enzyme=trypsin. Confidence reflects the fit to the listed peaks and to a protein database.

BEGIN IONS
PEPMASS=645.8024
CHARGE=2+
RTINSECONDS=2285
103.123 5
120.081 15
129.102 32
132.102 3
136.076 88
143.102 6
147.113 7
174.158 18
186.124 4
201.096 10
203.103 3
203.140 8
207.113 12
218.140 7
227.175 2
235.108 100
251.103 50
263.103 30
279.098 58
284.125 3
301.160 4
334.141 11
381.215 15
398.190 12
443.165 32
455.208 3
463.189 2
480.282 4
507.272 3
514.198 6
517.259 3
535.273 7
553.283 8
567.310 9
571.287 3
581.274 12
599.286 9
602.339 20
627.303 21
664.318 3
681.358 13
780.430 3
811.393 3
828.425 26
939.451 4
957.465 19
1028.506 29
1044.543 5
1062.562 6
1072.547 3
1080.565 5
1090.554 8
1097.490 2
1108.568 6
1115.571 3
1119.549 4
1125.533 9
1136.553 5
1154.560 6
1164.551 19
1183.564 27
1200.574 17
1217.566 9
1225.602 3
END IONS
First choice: DFAEFNSVYAK
Certainty: 99%
Mass error: -2.0 ppm
Explained intensity: 46%
Bonds covered: 8 of 10
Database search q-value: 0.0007
Order taken from the database: D1-F2, Y9-A10
Explained peaks: 120.081 immonium F, 129.102 y1-H2O, 136.076 immonium Y, 147.113 y1, 235.108 a2, 263.103 b2, 334.141 b3, 381.215 y3, 480.282 y4, 567.310 y5, 681.358 y6, 811.393 y7-NH3, 828.425 y7, 939.451 y8-H2O, 957.465 y8, 1028.506 y9